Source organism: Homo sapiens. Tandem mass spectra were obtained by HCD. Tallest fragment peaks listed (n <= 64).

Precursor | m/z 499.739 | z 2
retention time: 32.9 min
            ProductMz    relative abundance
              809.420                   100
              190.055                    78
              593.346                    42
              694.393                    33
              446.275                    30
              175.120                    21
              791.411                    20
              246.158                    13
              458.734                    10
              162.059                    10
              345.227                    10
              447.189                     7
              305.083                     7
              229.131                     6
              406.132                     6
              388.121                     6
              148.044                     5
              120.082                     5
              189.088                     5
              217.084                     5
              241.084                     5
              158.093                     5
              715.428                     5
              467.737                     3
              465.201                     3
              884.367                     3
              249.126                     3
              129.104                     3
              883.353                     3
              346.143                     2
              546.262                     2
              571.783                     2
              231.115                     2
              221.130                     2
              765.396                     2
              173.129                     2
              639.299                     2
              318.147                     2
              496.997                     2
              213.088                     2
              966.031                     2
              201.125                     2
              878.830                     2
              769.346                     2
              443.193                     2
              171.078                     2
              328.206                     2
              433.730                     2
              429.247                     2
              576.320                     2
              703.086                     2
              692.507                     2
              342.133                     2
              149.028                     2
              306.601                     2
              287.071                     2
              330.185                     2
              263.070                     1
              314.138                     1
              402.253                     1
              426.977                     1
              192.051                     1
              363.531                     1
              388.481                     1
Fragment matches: 120.082 (immonium F) | 158.093 (y1-NH3) | 162.059 (a1) | 173.129 (int(TV-CO)) | 175.120 (y1) | 189.088 (int(DT-CO)) | 190.055 (b1) | 201.125 (int(TV)) | 217.084 (int(DT)) | 221.130 (int(TF-CO)) | 229.131 (y2-NH3) | 231.115 (int(TF-H2O)) | 241.084 (b2-CH4SO) | 246.158 (y2) | 249.126 (int(TF)) | 287.071 (b2-H2O) | 305.083 (b2) | 342.133 (b3-CH4SO) | 345.227 (y3) | 388.121 (b3-H2O) | 406.132 (b3) | 429.247 (y4-NH3) | 446.275 (y4) | 465.201 (int(DTFT)) | 467.737 (precursor-CH4SO 2+) | 576.320 (y5-NH3) | 593.346 (y5) | 694.393 (y6) | 791.411 (y7-H2O) | 809.420 (y7)
Proposed sequence: [+42.0106]-M[+15.9949]DTFTVAR, high, 99%
Explained intensity: 84%
Backbone bonds with an ion: 7 of 7
Protein: Thioredoxin domain-containing protein 11 (TXNDC11, Q6PKC3)
Residues: 738-745
Species: Homo sapiens